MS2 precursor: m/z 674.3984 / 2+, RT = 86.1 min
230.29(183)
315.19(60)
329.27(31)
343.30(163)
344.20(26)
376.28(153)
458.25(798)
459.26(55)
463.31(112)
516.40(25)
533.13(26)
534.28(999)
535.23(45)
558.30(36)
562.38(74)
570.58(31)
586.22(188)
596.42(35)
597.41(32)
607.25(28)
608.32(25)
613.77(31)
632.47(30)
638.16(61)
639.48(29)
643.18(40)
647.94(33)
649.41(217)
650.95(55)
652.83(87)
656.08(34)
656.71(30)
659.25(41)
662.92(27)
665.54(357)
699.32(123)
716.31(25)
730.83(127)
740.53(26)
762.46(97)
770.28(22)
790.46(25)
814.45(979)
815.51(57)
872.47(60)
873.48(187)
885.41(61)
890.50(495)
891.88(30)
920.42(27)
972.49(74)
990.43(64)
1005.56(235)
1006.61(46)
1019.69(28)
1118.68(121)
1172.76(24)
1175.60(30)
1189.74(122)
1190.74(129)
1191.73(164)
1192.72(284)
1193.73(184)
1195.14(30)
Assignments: 534.28 y3, 814.45 b5, 458.25 b2, 890.50 y6, 665.54 precursor-H2O²⁺, 1005.56 y7, 649.41 y4, 586.22 b3, 873.48 y6-NH3, 343.30 b1, 376.28 y1, 699.32 b4, 463.31 y2, 762.46 y5, 972.49 b7, 885.41 b6, 872.47 y6-H2O, 315.19 a1, 815.51 b5 M+1, 459.26 b2 M+1, 1006.61 y7 M+1, 535.23 y3 M+1, 558.30 a3, 516.40 y3-H2O
First choice: (+229.16)-LDQLDASK(+229.16)
Posterior probability: 0.99
Not ruled out: nothing close
Modified residues: a TMT 6/10/11-plex tag on the N-terminus and a TMT 6/10/11-plex tag on K8; Molecular formula: C53[13C]8H104N12[15N]2O19; Theoretical neutral mass: 1346.7811 Da; Explained intensity: 70%; Bond coverage: 7 of 7; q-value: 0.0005; Protein: ABC transporter F family member 1 (PAPYR_3329, A0ABQ8UQK7); Residues: 1269-1276; Species: Paratrimastix pyriformis

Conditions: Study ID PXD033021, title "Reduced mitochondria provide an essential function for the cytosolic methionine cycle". The sample was sourced from Paratrimastix pyriformis. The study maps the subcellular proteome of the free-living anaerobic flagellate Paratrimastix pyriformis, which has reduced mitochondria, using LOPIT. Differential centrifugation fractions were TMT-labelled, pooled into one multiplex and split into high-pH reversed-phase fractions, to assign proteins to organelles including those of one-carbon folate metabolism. Sample conditions: material: cells; tmt channels: differential centrifugation subcellular fractions (LOPIT). Enzyme: trypsin. Instrument used: Orbitrap Fusion. Fragmentation used: CID. Expect fragment mass errors of up to 0.5 m/z.